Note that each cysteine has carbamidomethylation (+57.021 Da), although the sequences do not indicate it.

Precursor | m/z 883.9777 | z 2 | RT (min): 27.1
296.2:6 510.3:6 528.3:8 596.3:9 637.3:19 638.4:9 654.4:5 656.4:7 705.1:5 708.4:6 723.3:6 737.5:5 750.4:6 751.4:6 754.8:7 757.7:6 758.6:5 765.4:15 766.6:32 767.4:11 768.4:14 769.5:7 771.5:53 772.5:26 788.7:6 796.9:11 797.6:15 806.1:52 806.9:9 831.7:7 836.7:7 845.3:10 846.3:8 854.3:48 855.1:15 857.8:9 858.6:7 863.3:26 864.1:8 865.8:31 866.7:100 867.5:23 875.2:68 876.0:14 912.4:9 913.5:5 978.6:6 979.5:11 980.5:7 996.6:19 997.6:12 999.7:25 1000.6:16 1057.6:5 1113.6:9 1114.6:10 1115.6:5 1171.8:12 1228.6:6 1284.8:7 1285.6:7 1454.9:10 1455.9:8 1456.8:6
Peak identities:
b2-NH3 296.2
b5 596.3
b7-H2O 750.4
b7-NH3 751.4
b7 768.4
b7 isotope 769.5
y7 771.5
y7 isotope 772.5
y15 2+ 806.1
parent-H2O 2+ 875.2
b9-H2O 978.6
b9-NH3 979.5
b9-NH3 isotope 980.5
b9 996.6
b9 isotope 997.6
y9 999.7
y9 isotope 1000.6
y10 1114.6
y10 isotope 1115.6
y11 1171.8
y14 1454.9
y14 isotope 1455.9
Shortlist: {"RRPGEGDIDLSVLPSR": "99%"}
Modifications: none | Formula: C74H127N25O25 | Intensity explained: 41% | Backbone bonds with an ion: 6 of 15 | Protein match: Enoyl-CoA hydratase/isomerase domain-containing protein (Tb11.01.1910, Q383R4) | Neutral mass: 1765.941 Da | Stretches of unproven order: P3-E5, I8-D9, L10-R16

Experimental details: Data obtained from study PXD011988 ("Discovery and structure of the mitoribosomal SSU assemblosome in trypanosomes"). The sample originates from Trypanosoma brucei brucei TREU927. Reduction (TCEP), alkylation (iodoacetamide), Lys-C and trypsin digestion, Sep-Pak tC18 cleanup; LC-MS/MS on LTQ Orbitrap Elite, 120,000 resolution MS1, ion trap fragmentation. Sample details: strain: TREU927; material: affinity-purified mitoribosomal small subunit assembly intermediate. Proteolysis: trypsin. Spectra were acquired on LTQ Orbitrap Elite. MS2 resolution: low (0.5 m/z tolerance).